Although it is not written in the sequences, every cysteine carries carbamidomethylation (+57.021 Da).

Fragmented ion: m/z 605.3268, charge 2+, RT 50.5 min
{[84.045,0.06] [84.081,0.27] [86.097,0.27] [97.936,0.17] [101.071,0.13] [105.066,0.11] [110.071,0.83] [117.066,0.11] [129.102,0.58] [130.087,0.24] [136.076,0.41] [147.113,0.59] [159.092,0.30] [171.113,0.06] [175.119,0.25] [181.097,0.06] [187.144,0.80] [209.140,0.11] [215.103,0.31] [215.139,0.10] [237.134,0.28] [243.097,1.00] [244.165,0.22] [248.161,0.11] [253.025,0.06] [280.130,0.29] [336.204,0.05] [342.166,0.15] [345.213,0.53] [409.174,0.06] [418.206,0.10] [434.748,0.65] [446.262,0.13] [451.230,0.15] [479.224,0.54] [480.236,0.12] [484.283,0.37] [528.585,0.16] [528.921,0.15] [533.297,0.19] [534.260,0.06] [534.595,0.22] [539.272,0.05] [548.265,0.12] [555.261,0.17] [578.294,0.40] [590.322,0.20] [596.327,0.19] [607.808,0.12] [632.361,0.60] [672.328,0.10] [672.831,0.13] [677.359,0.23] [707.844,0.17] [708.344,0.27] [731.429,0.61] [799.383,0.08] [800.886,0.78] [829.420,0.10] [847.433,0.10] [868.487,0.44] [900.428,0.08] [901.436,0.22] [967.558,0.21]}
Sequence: [Delta:H(2)C(2)]-SEVHVVSTPTK - probable
Modified residues: an acetaldehyde adduct on the N-terminus; Theoretical neutral mass: 1208.6401 Da; Matched intensity: 59%; Bonds covered: 9 of 10; Protein: Vitellogenin (NEMVEDRAFT_v1g205229, A7S177); Order taken from the database: S1-E2
What each peak is:
b2 243.10
H immonium 110.07
y8^2 434.75
y7 731.43
y6 632.36
y1 147.11
y1-H2O 129.10
b4 479.22
y3 345.21
y8 868.49
b5 578.29
y9^2 484.28
a2 215.10
internal VH 237.13
K-NH3 immonium 84.08
y1-NH3 130.09
b6 677.36
y9 967.56
p-H2O^2 596.33
y5 533.30
a4 451.23
b3 342.17
y4 446.26
internal VH-CO 209.14
y2 248.16
b8-H2O 847.43
E-H2O immonium 84.05
internal VHV 336.20

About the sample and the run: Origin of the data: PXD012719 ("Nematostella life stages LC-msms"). Taxon: Nematostella vectensis. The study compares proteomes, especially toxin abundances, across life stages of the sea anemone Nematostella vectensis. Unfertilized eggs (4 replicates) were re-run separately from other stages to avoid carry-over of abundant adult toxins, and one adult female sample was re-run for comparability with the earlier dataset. Proteolytic enzyme: trypsin. How were the spectra acquired? On Q Exactive, using HCD.